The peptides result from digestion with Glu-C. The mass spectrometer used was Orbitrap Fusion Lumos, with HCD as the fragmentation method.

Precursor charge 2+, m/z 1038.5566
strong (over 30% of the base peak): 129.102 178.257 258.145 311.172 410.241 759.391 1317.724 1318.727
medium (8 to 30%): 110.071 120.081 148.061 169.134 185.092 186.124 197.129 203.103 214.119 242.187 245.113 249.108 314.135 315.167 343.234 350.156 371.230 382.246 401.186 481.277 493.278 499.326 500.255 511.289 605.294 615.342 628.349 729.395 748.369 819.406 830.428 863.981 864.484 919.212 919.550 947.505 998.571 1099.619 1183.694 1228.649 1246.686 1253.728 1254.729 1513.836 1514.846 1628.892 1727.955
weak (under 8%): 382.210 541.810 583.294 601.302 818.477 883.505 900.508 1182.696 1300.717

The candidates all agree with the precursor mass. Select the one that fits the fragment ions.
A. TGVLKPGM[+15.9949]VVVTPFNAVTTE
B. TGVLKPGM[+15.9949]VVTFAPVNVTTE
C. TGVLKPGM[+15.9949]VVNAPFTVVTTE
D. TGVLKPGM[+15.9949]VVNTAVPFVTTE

Answer: B, TGVLKPGM[+15.9949]VVTFAPVNVTTE. Ion types: b and y; matched: 8 for A, 14 for B, 8 for C and 8 for D.

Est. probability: 98%
Peak assignments:
120.081 → F immonium
148.061 → y1
249.108 → y2
258.145 → b3
311.172 → internal PVN
315.167 → internal NVT
343.234 → a4
350.156 → y3
371.230 → b4
382.210 → internal APVN
401.186 → internal PGM[+15.9949]V
410.241 → internal PVNV
499.326 → b5
500.255 → internal PGM[+15.9949]VV
511.289 → internal PVNVT
601.302 → internal PGM[+15.9949]VVT
759.391 → y7
830.428 → y8
863.981 → b17++
998.571 → b10
1099.619 → b11
1182.696 → b12-CH4SO
1183.694 → b12-CH4SO iso1
1246.686 → b12
1253.728 → b13-CH4SO
1254.729 → b13-CH4SO iso1
1317.724 → b13
1318.727 → b13 iso1
1513.836 → b15
1514.846 → b15 iso1